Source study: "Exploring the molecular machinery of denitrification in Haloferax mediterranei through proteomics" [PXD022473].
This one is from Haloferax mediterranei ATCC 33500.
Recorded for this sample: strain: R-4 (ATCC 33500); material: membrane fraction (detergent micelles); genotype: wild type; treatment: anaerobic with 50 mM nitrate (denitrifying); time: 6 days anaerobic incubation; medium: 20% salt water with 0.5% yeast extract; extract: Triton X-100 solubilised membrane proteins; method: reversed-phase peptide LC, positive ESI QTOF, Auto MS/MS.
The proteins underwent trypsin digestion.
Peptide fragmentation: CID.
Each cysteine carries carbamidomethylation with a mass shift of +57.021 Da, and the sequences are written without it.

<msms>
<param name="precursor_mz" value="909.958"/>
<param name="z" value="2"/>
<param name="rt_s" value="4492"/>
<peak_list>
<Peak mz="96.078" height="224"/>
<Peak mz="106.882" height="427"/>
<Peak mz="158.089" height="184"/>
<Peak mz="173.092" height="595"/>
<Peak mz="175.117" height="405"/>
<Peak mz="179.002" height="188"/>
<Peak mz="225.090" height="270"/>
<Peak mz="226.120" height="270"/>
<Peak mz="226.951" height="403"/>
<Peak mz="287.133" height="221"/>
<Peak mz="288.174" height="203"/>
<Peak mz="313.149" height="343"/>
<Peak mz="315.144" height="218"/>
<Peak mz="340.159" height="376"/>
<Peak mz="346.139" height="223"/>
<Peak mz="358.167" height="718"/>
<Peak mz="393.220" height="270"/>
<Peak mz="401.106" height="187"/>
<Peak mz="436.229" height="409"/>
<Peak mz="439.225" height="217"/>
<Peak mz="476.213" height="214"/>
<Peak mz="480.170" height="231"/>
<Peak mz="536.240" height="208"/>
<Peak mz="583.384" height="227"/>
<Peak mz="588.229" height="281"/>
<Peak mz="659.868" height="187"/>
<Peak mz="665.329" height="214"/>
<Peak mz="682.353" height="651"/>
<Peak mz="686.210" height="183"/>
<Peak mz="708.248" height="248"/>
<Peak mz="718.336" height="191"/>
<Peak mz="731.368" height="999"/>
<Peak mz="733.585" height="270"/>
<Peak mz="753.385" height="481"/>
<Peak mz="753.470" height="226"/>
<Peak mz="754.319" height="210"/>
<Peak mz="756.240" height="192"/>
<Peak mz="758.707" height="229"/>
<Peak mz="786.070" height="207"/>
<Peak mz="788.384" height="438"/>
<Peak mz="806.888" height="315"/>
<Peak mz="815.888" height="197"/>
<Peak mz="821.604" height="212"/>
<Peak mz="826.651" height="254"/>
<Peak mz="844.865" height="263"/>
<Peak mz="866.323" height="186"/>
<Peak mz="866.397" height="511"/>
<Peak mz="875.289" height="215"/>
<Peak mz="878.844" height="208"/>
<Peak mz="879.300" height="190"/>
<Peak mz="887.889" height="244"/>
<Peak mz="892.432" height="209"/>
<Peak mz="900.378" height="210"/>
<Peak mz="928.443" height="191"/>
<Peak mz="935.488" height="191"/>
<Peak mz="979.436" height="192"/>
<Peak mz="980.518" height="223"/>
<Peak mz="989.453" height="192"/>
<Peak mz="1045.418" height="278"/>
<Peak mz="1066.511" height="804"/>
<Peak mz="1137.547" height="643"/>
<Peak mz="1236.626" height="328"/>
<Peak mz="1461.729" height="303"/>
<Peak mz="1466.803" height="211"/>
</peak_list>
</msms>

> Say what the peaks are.
y1 +R	175.117
y3 +FN	436.229
y7	866.397
y9 +SL	1066.511
y10 +A	1137.547
y11 +V	1236.626
y13 +PQ	1461.729
y13++	731.368
y14++ +N	788.384
b2 +AT	173.092
b4 +AN	358.167
b7 +PQV	682.353
b8 +A	753.385
b3-H2O	226.120
b4-H2O	340.159
b7-NH3	665.329
b10-H2O	935.488
int(TAN)	287.133
int(NPQV)	439.225

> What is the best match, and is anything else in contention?
ATANPQVASLLSDDFNR (0.99)

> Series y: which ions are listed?
y1, y3, y7, y9, y10, y11, y13 and y14.

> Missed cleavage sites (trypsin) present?
None.

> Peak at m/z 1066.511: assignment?
m/z: 1066.511 | Ion: y9 | Description: the last 9 residues (SLLSDDFNR), charge 1+

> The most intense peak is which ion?
The annotation at m/z 731.368 is y13++, which stands for the last 13 residues (PQVASLLSDDFNR), charge 2+.